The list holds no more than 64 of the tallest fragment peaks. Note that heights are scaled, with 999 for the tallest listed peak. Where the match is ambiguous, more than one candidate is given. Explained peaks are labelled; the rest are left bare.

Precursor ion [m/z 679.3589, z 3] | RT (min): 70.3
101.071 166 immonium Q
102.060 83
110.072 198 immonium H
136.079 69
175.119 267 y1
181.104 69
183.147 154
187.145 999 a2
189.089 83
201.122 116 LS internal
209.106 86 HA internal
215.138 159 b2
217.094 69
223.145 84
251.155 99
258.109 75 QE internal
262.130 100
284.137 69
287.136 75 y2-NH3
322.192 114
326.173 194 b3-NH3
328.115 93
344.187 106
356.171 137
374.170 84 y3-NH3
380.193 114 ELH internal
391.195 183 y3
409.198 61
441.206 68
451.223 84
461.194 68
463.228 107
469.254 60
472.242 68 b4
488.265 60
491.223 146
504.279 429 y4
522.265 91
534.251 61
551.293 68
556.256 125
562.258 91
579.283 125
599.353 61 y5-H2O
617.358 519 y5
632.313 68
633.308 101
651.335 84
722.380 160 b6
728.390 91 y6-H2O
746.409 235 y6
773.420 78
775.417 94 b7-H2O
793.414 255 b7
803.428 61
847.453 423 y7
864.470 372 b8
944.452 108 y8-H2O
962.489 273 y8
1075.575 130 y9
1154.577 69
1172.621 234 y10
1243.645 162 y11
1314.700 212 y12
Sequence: TLQELHAAPLDTELLSER
How sure: very high, 99%
Elemental formula: C88H146N24O31
Calculated mass: 2035.0586 Da
Mass error: -1.8 ppm
Backbone bonds with an ion: 13 of 17
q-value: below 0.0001
Protein: IMP dehydrogenase/GMP reductase (Cgl0604, Q8NSR4)
Precursor neutral mass: 2035.055 Da

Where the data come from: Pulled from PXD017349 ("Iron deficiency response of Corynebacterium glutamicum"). The biological material was derived from Corynebacterium glutamicum ATCC 13032. Sample details: strain: ATCC 13032; genotype: wild type; material: cells; medium: glucose minimal medium; time: late exponential phase; treatment: regular iron; dose: 36 µM iron. The enzyme used for digestion was trypsin. What were the spectra measured on? TripleTOF 6600.